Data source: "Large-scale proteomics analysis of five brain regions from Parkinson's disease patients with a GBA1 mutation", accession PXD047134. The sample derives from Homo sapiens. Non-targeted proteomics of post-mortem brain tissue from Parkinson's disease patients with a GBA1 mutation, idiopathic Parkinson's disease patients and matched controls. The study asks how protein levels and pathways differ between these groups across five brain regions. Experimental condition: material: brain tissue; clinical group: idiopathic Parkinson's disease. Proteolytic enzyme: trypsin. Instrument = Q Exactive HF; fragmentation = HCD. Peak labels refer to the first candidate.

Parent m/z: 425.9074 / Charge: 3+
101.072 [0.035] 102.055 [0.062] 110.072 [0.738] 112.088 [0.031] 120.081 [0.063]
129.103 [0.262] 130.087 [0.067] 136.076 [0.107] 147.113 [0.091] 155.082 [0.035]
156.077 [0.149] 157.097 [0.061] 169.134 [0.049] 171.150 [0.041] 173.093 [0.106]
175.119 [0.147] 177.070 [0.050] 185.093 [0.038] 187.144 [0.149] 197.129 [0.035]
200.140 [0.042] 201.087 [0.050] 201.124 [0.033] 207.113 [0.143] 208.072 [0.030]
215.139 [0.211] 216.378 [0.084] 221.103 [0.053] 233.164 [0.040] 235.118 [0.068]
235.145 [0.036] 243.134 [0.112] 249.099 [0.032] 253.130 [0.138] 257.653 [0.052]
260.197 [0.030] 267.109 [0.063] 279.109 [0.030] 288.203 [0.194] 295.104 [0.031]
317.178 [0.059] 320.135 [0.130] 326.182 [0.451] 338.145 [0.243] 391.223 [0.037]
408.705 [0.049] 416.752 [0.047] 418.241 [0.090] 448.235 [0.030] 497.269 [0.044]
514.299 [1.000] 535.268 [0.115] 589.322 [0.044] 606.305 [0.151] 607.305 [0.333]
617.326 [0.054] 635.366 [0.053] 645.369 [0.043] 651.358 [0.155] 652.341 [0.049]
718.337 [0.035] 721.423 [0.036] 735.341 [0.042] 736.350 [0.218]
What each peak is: nothing assigned
Rank 1: none found